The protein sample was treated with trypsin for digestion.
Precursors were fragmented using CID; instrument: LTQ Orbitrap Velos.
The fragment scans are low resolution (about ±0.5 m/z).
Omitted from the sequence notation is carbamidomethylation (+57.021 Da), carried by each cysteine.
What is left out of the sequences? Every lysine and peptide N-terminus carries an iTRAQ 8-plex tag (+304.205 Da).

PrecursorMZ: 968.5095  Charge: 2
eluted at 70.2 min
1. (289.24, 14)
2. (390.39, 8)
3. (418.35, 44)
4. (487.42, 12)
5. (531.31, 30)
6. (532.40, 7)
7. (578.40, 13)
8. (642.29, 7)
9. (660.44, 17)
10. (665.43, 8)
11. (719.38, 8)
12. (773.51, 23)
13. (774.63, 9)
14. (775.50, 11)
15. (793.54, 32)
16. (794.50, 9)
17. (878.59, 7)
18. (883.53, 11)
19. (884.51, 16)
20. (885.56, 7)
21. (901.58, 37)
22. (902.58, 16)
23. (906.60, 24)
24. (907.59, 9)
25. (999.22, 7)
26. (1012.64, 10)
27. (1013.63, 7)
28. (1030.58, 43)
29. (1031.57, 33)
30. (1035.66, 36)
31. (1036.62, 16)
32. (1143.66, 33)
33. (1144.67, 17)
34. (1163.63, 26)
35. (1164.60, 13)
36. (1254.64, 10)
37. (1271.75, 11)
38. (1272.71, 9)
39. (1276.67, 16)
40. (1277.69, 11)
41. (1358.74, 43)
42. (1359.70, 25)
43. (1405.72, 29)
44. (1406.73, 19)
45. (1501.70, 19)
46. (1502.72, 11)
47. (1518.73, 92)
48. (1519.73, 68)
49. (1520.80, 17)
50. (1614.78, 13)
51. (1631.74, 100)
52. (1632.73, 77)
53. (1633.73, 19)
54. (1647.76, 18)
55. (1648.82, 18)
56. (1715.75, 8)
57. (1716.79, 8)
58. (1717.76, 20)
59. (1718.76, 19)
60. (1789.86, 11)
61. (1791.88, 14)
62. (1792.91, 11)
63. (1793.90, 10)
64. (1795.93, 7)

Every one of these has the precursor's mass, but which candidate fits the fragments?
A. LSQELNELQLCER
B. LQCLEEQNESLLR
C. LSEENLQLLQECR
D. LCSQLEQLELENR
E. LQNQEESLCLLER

D fits best. How many b and y ions does each candidate match? 5 for A, 3 for B, 2 for C, 20 for D and 7 for E.

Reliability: confident, 99%
Peak labels: y2 = 289.24, y4 = 531.31, y5 = 660.44, y6 = 773.51, y7 = 901.58, y8 = 1030.58, y9 = 1143.66, y10 = 1271.75, y11 = 1358.74, y12 = 1518.73, b2 = 578.40, b3 = 665.43, b4 = 793.54, b5 = 906.60, b6 = 1035.66, b7 = 1163.63, b8 = 1276.67, b9 = 1405.72, b11 = 1647.76, y5-H2O = 642.29, y7-H2O = 883.53, y7-NH3 = 884.51, y8-H2O = 1012.64, y10-NH3 = 1254.64, y12-NH3 = 1501.70, b4-H2O = 775.50, a1 = 390.39, a5 = 878.59, b1 or y3 = 418.35, y4 M+1 = 532.40, y6 M+1 = 774.63, b4 M+1 = 794.50, y7-NH3 M+1 = 885.56, y7 M+1 = 902.58, b5 M+1 = 907.59, y8 M+1 = 1031.57, b6 M+1 = 1036.62, y9 M+1 = 1144.67, b7 M+1 = 1164.60, y10 M+1 = 1272.71, b8 M+1 = 1277.69, y11 M+1 = 1359.70, b9 M+1 = 1406.73, y12-NH3 M+1 = 1502.72, y12 M+1 = 1519.73, b11 M+1 = 1648.82